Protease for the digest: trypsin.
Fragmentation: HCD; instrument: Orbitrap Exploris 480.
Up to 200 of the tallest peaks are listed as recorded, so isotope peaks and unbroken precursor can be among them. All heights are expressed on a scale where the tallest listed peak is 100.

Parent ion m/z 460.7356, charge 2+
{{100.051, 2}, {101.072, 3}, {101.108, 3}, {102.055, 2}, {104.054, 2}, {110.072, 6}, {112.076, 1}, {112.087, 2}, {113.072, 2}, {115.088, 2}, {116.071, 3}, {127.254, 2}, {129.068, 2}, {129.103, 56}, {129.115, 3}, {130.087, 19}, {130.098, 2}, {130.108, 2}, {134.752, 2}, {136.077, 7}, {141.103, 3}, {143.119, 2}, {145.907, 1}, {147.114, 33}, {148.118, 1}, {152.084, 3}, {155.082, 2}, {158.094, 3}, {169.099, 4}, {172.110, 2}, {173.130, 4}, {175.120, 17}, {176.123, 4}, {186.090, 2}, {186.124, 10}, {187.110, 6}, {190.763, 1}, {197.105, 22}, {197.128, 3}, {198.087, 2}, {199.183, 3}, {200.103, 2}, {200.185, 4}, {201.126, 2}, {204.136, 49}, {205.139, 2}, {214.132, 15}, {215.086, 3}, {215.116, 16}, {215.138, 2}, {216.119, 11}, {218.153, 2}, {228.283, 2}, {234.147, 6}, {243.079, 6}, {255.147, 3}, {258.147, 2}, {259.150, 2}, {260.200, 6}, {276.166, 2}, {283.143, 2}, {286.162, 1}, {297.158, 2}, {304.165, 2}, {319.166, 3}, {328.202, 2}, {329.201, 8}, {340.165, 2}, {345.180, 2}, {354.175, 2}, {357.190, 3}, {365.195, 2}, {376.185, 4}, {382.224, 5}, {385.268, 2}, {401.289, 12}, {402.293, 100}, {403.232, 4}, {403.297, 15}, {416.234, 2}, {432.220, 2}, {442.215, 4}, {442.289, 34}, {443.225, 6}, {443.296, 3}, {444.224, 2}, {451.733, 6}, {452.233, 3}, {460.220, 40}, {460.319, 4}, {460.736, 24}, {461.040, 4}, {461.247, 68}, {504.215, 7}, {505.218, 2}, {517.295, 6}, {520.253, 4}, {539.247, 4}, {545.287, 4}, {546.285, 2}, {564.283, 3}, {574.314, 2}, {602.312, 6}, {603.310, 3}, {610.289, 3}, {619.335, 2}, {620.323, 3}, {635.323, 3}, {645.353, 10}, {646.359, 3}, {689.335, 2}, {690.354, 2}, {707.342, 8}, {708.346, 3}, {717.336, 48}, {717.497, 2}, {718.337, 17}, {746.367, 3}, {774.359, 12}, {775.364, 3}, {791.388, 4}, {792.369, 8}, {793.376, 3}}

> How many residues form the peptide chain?
9 residues in total.

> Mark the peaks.
imm. K at 101.108; imm. R-17 at 112.087; y1-18 at 129.103; imm. R at 129.115; y1-17 at 130.087; imm. Y at 136.077; y1 at 147.114; y1 M+1 at 148.118; y2-18 at 186.124; y2-17 at 187.110; b2-17 at 197.105; y2 at 204.136; y2 M+1 at 205.139; b2 at 214.132; y3 at 319.166; y7^2+ at 354.175; b4-17 at 365.195; y4 at 376.185; b4 at 382.224; y8^2+ at 432.220; parent-18^2+ at 451.733; parent-18^2+ M+1 at 452.233; parent^2+ at 460.736; PAYGD internal at 504.215; PAYGD internal M+1 at 505.218; a5 at 517.295; y5 at 539.247; b5 at 545.287; b5 M+1 at 546.285; a6 at 574.314; b6 at 602.312; b6 M+1 at 603.310; y6 at 610.289; y7-18 at 689.335; y7 at 707.342; y7 M+1 at 708.346; b7 at 717.336; b7 M+1 at 718.337; a8 at 746.367; b8 at 774.359; b8 M+1 at 775.364

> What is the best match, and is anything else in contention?
1. GRPAYGDGK - 99%

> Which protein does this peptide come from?
Low molecular mass lipoprotein 3 (LP3, Q00802), residues 129 to 137 (other genes whose proteins hold it: 3).

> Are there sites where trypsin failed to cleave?
It has none.

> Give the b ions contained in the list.
b2, b4, b5, b6, b7 and b8.

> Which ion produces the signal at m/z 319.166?
The signal at m/z 319.166 is annotated y3: the last 3 residues (DGK), charge 1+.